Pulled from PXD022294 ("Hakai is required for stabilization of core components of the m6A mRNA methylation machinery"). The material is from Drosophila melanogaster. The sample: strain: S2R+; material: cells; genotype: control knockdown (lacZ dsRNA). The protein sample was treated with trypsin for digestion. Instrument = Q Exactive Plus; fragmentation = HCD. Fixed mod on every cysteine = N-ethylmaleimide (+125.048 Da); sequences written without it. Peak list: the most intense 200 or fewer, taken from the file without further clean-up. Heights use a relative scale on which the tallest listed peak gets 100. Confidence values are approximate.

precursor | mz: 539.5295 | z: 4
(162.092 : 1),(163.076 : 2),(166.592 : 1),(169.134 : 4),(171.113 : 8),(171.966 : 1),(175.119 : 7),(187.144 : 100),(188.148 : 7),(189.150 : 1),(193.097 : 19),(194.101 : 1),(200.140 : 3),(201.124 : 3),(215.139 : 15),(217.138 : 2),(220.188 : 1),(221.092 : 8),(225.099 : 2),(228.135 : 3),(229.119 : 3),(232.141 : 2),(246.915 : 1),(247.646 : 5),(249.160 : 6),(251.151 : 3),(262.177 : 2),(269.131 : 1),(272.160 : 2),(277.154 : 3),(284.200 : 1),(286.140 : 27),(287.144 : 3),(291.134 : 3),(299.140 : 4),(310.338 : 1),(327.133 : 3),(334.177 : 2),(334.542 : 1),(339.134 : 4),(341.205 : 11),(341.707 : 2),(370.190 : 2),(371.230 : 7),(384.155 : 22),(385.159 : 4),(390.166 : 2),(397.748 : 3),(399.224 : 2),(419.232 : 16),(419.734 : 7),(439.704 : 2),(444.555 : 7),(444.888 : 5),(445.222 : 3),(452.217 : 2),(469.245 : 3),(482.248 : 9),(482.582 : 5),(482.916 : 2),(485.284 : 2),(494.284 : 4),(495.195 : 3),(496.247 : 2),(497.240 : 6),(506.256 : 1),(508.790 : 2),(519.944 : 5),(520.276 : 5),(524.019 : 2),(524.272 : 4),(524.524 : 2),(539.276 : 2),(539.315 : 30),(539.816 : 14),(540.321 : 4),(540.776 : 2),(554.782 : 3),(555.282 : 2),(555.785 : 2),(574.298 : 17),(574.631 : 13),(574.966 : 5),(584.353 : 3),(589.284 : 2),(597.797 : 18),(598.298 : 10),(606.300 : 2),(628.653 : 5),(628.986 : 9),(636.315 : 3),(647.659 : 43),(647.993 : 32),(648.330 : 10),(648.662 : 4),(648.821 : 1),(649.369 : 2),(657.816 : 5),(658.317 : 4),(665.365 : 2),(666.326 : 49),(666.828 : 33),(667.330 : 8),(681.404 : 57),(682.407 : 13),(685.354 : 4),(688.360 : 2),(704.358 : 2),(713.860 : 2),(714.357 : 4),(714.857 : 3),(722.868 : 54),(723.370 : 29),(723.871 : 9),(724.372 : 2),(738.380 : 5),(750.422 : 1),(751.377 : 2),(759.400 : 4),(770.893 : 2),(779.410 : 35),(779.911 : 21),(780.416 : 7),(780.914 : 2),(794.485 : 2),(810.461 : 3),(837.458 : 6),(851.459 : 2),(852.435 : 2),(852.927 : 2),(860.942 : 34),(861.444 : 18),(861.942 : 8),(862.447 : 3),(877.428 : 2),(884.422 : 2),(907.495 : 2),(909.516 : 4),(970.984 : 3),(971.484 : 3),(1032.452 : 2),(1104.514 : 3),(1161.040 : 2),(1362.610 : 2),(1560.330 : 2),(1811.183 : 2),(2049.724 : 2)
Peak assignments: {"175.119": "y1", "494.284": "y3", "247.646": "y3^2", "837.458": "y6", "419.232": "y6^2", "597.797": "y9^2", "666.326": "y10^2", "444.555": "y10^3", "722.868": "y11^2", "482.248": "y11^3", "779.410": "y12^2", "519.944": "y12^3", "860.942": "y13^2", "574.298": "y13^3", "628.653": "y14^3", "970.984": "y15^2", "647.659": "y15^3", "685.354": "y16^3", "215.139": "b2", "272.160": "b3", "606.300": "y4-17", "589.284": "y9-17^2", "657.816": "y10-17^2", "713.860": "y11-18^2", "714.357": "y11-17^2", "770.893": "y12-17^2", "852.435": "y13-17^2", "187.144": "a2", "193.097": "int. GY-28", "221.092": "int. GY", "249.160": "int. YI-28", "251.151": "int. LH", "277.154": "int. YI", "299.140": "int. YY-28", "327.133": "int. YY", "334.177": "int. LGY", "384.155": "int. GYY", "495.195": "int. HNQD", "497.240": "int. LGYY", "188.148": "a2 isotope", "189.150": "a2 2nd isotope", "194.101": "int. GY-28 isotope", "385.159": "int. GYY isotope", "419.734": "y6^2 isotope", "444.888": "y10^3 isotope", "445.222": "y10^3 2nd isotope", "482.582": "y11^3 isotope", "482.916": "y11^3 2nd isotope", "520.276": "y12^3 isotope", "574.631": "y13^3 isotope", "574.966": "y13^3 2nd isotope", "598.298": "y9^2 isotope", "628.986": "y14^3 isotope", "647.993": "y15^3 isotope", "648.330": "y15^3 2nd isotope", "648.662": "y15^3 3rd isotope", "658.317": "y10-17^2 isotope", "666.828": "y10^2 isotope", "667.330": "y10^2 2nd isotope", "714.857": "y11-17^2 isotope", "723.370": "y11^2 isotope", "723.871": "y11^2 2nd isotope", "724.372": "y11^2 3rd isotope", "779.911": "y12^2 isotope", "780.416": "y12^2 2nd isotope", "780.914": "y12^2 3rd isotope", "861.444": "y13^2 isotope", "861.942": "y13^2 2nd isotope", "862.447": "y13^2 3rd isotope", "971.484": "y15^2 isotope"}
Assignment: TLGYYILHNQDTLEYRR (99%)
Theoretical neutral mass: 2154.0858 Da
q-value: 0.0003
Neutral mass: 2154.089 Da
Order not shown by the fragments: N9-D11, T12-E14, Y15-R16
Likely co-fragmented peptide: GLDLPVVNPR, charge 2, m/z 540.31; its peaks: b2 171.113, b3 286.140, b4 399.224, y4 485.284, y5 584.353, y6 681.404, y7 794.485, y8 909.516